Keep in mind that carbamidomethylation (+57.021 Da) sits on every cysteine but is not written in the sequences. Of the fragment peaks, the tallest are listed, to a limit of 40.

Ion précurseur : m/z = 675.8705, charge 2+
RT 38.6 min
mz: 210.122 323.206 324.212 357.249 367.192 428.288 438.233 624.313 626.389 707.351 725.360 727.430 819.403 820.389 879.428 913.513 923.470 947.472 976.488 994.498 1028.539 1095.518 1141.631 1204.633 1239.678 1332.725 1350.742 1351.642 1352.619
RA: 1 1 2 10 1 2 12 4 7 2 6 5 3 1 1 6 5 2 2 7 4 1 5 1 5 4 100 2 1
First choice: none found
Precursor neutral mass: 1349.726 Da

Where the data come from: The biological material was derived from Caulobacter vibrioides NA1000. Conditions of this sample: strain: NA1000; material: whole cells. Proteolytic enzyme: trypsin. The mass spectrometer was timsTOF Pro.